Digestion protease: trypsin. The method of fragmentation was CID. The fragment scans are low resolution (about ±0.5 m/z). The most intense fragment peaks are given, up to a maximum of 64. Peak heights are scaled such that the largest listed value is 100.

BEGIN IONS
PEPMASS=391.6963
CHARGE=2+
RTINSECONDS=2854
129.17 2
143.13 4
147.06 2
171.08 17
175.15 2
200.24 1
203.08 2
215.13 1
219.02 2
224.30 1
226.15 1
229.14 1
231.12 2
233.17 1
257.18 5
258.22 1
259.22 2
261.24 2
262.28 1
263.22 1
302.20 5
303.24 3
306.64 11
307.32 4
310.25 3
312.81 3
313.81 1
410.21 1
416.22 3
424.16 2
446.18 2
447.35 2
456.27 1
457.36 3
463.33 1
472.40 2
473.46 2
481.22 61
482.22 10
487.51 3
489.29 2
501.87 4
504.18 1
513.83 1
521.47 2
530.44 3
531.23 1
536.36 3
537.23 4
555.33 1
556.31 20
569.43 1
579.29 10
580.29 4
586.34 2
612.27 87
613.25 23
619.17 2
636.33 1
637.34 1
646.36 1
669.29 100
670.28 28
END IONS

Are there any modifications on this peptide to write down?
No reportable modification.

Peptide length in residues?
Length: 7 residues.

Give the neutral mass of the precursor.
Mass (neutral) 781.378 Da, computed as (m/z − 1.00728) × 2.

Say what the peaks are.
310.25 y2 +YK; 424.16 y3 +N; 481.22 y4 +G; 612.27 y5 +M; 306.64 y5^2; 669.29 y6 +G; 171.08 b2 +LG; 302.20 b3 +M; 143.13 a2; 482.22 y4 isotope; 613.25 y5 isotope; 670.28 y6 isotope

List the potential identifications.
LGMGNYK [99%]

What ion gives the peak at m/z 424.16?
The signal at m/z 424.16 is annotated y3: the last 3 residues (NYK), charge 1+.

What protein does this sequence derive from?
Threonine--tRNA ligase (thrS, Q6MML0, Bdellovibrio bacteriovorus), residues 419 to 425.